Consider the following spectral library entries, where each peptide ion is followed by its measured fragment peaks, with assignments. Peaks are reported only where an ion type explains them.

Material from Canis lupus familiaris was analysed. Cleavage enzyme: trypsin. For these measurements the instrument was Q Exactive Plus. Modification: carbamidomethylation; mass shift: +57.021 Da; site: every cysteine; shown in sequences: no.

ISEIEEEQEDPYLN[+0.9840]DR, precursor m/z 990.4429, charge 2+
173.129	4	a2
175.119	27	y1
183.113	15	b2-18
201.124	8	b2
215.139	8	int EI-28
217.082	11	int SE
243.134	14	int EI
258.109	5	int EQ
259.092	10	int EE
261.122	2	int PY
290.146	75	y2
312.155	41	b3-18
330.166	31	b3
372.177	8	int EIE
387.153	4	int EEQ
388.136	5	int EEE
405.173	28	y3
415.255	6	a4
443.251	4	b4
459.210	9	int SEIE
518.258	9	y4
572.293	3	b5
681.319	3	y5
701.334	2	b6
760.370	6	y6-18
778.374	100	y6
876.378	2	y7-17
893.399	13	y7
1004.425	2	y8-18
1022.444	9	y8
1150.503	10	y9
1279.546	13	y10
1390.569	4	y11-18
1408.589	14	y11
1519.614	5	y12-18
1537.634	15	y12
1650.708	5	y13
Assignment confidence: 99%